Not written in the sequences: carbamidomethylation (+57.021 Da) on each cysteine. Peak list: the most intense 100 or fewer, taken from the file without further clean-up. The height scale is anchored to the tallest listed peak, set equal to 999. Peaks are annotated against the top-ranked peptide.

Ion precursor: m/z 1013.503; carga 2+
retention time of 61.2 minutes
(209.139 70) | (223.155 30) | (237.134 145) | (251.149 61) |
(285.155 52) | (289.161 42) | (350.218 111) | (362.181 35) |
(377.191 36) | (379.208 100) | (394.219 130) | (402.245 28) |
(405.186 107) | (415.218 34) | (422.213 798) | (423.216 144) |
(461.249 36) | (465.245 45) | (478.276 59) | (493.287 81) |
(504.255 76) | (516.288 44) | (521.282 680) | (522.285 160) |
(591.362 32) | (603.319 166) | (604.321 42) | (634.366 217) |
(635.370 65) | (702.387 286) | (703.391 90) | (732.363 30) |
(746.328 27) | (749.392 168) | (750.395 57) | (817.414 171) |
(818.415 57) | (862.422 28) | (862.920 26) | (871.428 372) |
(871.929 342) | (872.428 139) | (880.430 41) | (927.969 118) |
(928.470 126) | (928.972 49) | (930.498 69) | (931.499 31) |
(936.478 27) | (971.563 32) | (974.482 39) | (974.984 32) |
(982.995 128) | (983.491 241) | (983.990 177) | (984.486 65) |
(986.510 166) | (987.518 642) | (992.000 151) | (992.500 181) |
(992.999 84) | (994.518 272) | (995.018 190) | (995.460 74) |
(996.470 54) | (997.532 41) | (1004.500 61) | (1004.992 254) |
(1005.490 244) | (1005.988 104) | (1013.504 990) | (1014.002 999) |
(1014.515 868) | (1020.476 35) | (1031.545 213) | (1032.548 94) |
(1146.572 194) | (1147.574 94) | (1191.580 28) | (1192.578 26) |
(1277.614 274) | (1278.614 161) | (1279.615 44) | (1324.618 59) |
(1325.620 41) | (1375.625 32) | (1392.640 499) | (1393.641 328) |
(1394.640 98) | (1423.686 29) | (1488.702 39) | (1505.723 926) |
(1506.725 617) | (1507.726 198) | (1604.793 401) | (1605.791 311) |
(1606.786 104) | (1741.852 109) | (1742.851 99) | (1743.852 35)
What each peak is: int. HV-CO 209.139; int. IH-CO 223.155; int. HV 237.134; int. IH 251.149; b2 285.155; y2 289.161; int. IHV 350.218; a3 394.219; y3 402.245; b3-NH3 405.186; int. IDVS 415.218; b3 422.213; b3 isotope 423.216; int. HVID 465.245; a4 493.287; b4-NH3 504.255; y4 516.288; b4 521.282; b4 isotope 522.285; y5 603.319; y5 isotope 604.321; b5 634.366; b5 isotope 635.370; y6 702.387; y6 isotope 703.391; b6-NH3 732.363; b6 749.392; b6 isotope 750.395; y7 817.414; y7 isotope 818.415; b7-H2O 862.422; y15++ 871.428; y15++ isotope 871.929; y15++ 2nd isotope 872.428; b7 880.430; y16++ 927.969; y16++ isotope 928.470; y16++ 2nd isotope 928.972; y8 930.498; y8 isotope 931.499; b8 995.460; b8 isotope 996.470; precursor-H2O++ 1004.500; precursor-NH3++ 1004.992; precursor-NH3++ isotope 1005.490; precursor-NH3++ 2nd isotope 1005.988; precursor++ 1013.504; precursor++ isotope 1014.002; y9 1031.545; y9 isotope 1032.548; y10 1146.572; y10 isotope 1147.574; b10-H2O 1191.580; b10-H2O isotope 1192.578; y11 1277.614; y11 isotope 1278.614; y11 2nd isotope 1279.615; b11 1324.618; b11 isotope 1325.620; y12 1392.640; y12 isotope 1393.641; y12 2nd isotope 1394.640; b12 1423.686; y13-NH3 1488.702; y13 1505.723; y13 isotope 1506.725; y13 2nd isotope 1507.726; y14 1604.793; y14 isotope 1605.791; y14 2nd isotope 1606.786; y15 1741.852; y15 isotope 1742.851; y15 2nd isotope 1743.852
Assignment: [Carbamyl]-QIHVIDMDTIDVSNLNR (secure, 99%)
Calculated monoisotopic mass: 2024.9949 Da | Intensity explained: 78% | From protein: NEDD8-activating enzyme E1 catalytic subunit (UBA3, Q8TBC4) | Species: Homo sapiens | Precursor neutral mass: 2024.991 Da

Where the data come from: Species sampled: Homo sapiens. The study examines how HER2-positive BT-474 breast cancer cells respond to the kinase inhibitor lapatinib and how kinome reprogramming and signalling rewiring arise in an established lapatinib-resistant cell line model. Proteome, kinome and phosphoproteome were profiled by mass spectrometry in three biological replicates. Sample details: strain: BT-474; material: cultured breast cancer cells; extract: full proteome, hydrophilic strong anion exchange fractionation; fraction: 13. Digestion of the proteins employed trypsin. Precursor fragmentation: HCD.